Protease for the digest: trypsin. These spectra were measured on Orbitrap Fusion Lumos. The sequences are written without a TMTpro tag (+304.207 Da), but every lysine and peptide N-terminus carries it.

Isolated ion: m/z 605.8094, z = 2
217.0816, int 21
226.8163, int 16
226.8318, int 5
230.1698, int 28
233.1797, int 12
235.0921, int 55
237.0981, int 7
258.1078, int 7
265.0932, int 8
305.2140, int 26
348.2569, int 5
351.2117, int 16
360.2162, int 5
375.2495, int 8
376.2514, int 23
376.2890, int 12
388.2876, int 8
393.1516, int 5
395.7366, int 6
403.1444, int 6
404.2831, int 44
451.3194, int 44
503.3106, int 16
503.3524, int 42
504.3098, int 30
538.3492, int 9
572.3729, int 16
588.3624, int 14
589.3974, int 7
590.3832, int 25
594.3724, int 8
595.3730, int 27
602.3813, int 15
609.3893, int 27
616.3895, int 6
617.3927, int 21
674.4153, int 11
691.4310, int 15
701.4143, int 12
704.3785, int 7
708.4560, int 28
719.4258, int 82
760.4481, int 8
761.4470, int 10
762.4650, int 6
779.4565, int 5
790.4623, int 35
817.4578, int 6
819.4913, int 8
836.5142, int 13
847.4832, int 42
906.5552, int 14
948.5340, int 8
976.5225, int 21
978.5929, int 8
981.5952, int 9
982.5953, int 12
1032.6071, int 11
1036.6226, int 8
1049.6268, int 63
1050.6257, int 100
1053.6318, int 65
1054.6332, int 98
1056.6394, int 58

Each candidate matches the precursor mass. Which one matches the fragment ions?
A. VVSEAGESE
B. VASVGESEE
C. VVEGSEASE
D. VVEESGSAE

A
Counting the matched b and y ions gives 8 for A, 2 for B, 4 for C and 3 for D.

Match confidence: secure
Assigned peaks: 719.4258 b4, 235.0921 y2, 404.2831 b1, 503.3524 b2, 847.4832 b6, 790.4623 b5, 305.2140 cleaved tag, 590.3832 b3, 976.5225 b7, 217.0816 y2-H2O, 572.3729 b3-H2O, 691.4310 a4, 376.2890 a1, 701.4143 b4-H2O, 948.5340 a7, 819.4913 a6, 258.1078 int(EAG), 403.1444 y4-H2O, 762.4650 a5